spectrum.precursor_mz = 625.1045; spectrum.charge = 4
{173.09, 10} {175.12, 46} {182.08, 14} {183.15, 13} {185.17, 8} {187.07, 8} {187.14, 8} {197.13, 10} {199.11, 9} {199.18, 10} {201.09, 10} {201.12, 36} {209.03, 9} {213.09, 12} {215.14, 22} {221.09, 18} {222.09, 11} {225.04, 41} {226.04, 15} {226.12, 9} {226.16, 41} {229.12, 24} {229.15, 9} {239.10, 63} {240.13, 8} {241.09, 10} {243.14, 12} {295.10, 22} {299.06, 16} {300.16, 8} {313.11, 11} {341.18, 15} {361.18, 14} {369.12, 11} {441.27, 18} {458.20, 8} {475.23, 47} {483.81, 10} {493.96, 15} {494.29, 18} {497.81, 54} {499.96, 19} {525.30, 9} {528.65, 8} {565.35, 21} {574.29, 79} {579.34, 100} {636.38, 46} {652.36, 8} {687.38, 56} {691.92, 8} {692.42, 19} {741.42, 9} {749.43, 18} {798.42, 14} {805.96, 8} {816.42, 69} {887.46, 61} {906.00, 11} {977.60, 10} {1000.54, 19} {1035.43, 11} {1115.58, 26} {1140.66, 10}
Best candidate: NRRIEIVLYPKDLAEIVNADR, probability 0.99
Chemical formula: C110H185N33O33
Calculated monoisotopic mass: 2496.3813 Da
Error: +3.1 ppm
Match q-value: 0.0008
Protein: OmpA-like domain-containing protein (NITMOv2_2507, A0A0K2GD97)
Residues: 493-513
Peak identities:
y(1) +R 175.12
y(3) +AD 361.18
y(4) +N 475.23
y(5) +V 574.29
y(6) +I 687.38
y(7) +E 816.42
y(8) +A 887.46
y(9) +L 1000.54
y(10) +D 1115.58
b(7)++ 441.27
b(8)++ +L 497.81
b(9)++ +Y 579.34
b(11)++ +PK 691.92
b(12)++ +D 749.43
b(12)+++ 499.96
y(4)-NH3 458.20
y(7)-H2O 798.42
b(5)-NH3 652.36
b(8)-NH3 977.60
b(9)-NH3 1140.66
internal AE-CO 173.09
internal AD 187.07
internal AE 201.09
internal DL-CO 201.12
internal IE-CO 215.14
internal PK 226.16
internal DL 229.12
internal IE 243.14
internal DLA 300.16
internal PKD 341.18
internal PKDLA 525.30

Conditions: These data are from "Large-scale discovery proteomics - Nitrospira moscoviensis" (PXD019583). Biological source: Nitrospira moscoviensis. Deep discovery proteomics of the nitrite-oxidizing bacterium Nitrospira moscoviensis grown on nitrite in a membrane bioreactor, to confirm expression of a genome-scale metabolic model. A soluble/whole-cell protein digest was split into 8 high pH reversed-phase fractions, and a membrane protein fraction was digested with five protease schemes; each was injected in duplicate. Sample conditions: strain: M-1; genome: NZ_CP011801.1; material: cells; medium: NOB mineral salts medium with nitrite; setting: membrane bioreactor, steady state; extract: membrane protein fraction (DDM solubilised). Proteolysis: chymotrypsin. The instrument in this experiment was Q Exactive.